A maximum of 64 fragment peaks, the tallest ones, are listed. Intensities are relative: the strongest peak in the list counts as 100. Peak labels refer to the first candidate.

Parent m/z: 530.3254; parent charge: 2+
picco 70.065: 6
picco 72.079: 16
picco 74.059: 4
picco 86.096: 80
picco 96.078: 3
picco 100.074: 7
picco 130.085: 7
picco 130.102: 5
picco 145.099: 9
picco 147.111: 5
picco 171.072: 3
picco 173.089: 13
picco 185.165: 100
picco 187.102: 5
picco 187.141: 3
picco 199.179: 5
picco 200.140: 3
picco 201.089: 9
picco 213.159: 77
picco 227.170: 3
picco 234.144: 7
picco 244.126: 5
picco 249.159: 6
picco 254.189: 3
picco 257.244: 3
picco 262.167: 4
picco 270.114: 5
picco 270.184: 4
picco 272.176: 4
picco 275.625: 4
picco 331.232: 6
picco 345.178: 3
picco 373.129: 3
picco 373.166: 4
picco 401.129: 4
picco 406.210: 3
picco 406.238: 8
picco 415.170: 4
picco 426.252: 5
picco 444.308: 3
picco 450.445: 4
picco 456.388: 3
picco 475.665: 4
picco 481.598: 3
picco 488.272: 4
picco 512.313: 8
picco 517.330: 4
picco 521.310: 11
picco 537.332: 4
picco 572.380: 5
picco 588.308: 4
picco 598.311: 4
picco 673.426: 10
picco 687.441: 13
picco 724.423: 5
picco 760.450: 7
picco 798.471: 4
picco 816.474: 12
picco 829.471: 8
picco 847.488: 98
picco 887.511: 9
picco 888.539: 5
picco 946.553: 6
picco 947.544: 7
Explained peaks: y1+ = 147.111, y3+ = 331.232, y6+ = 572.380, y7+ = 673.426, y8+ = 760.450, y9+ = 847.488, y10+ = 946.553, b2+ = 213.159, b5+ = 488.272, y1-NH3+ = 130.085, y9-H2O+ = 829.471, b7-H2O+ = 598.311, a2+ = 185.165, p-H2O++ = 521.310, imm. V = 72.079, imm. T = 74.059, imm. L/I = 86.096
Peptide matches:
- IVSSTGALALK, very high, 99%
Formula: C47H86N12O15
Monoisotopic mass: 1058.6336 Da
Mass error: +2.5 ppm
Matched intensity: 65%
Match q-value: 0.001
Protein match: Dihydrolipoyl dehydrogenase (L484_026150, W9R882)

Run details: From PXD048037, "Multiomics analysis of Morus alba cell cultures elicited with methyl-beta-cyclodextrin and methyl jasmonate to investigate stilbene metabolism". Derived from Morus alba. Experimental condition: material: suspension culture cells; extract: total protein, phenol extraction, tryptic digest; time: 72 h. Digestion protease: trypsin. The mass spectrometer used was 6550 iFunnel Q-TOF LC/MS, with CID as the fragmentation method.